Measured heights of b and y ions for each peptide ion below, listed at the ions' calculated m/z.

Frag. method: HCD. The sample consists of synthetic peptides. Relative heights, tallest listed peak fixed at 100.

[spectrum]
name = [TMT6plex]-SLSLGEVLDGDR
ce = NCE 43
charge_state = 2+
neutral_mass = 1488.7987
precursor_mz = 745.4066
    Peak m/z    INTENSITY          ion
--------------------------------------
     347.167          100          y_3
     175.119           67          y_1
     317.202           33          b_1
     816.466           31          b_6
     517.318           27          b_3
     430.286           18          b_2
     687.424           17          b_5
     630.402           11          b_4
     575.278            9          y_5
     915.535            7          b_7
     674.347            6          y_6
     462.194            5          y_4
     860.411            5          y_8
    1060.527            5         y_10
     973.495            3          y_9
    1173.611            3         y_11
     290.146            2          y_2
    1143.646            2          b_9

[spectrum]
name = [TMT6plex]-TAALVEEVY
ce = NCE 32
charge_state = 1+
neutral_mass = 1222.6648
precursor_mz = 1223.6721
    Peak m/z    INTENSITY          ion
--------------------------------------
     586.376          100          b_4
     943.530           79          b_7
     473.292           68          b_3
     685.445           63          b_5
     814.487           55          b_6
    1042.598           28          b_8
     402.255           23          b_2
     331.218           12          b_1

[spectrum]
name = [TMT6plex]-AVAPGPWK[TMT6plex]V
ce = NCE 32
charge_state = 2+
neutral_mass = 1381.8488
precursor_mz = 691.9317
    Peak m/z    INTENSITY          ion
--------------------------------------
     471.313          100          b_3
     400.276           67          b_2
     912.550           53          y_6
     301.207           42          b_1
     633.392           32      b_8(2+)
     983.588           17          y_7
     456.779           10      y_6(2+)
     475.344           10          y_2
     758.476            9          y_4
     625.387            7          b_5
     815.498            7          y_5
    1082.656            7          y_8
     492.297            4      y_7(2+)
     379.742            2      y_4(2+)
     568.366            2          b_4
     908.519            2          b_7
     661.423            1          y_3

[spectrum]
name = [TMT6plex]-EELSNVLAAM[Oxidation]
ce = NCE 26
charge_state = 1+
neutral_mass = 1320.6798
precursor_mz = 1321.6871
    Peak m/z    INTENSITY          ion
--------------------------------------
    1085.604          100          b_8
    1156.641           99          b_9
    1014.567           94          b_7
     901.483           80          b_6
     802.414           29          b_5
     601.339           13          b_3
     688.371           11          b_4
     488.255            7          b_2
     359.213            4          b_1
     963.482            2          y_9
     421.212            1          y_4
     634.323            1          y_6

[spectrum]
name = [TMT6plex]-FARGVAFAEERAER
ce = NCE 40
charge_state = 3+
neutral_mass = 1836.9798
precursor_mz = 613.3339
    Peak m/z    INTENSITY          ion
--------------------------------------
     175.119          100          y_1
     330.675           42      y_5(2+)
     375.199           23          y_3
     589.830           23      b_9(2+)
     832.441           22     b_13(2+)
     266.154           15      y_4(2+)
     302.692           14      b_3(2+)
     654.351           14     b_10(2+)
     377.239           12          b_1
     448.276           11          b_2
     504.249           11      y_8(2+)
     489.790            9      b_7(2+)
     416.256            8      b_6(2+)
     525.308            8      b_8(2+)
     617.812            6     y_11(2+)
     732.401            6     b_11(2+)
     304.162            5          y_2
    1178.652            5          b_9
     380.737            4      b_5(2+)
     660.342            4          y_5
    1078.528            4          y_9
     430.715            3      y_7(2+)
     604.377            3          b_3
     731.381            3     y_13(2+)
    1049.609            3          b_8
     539.767            2      y_9(2+)
    1307.695            2         b_10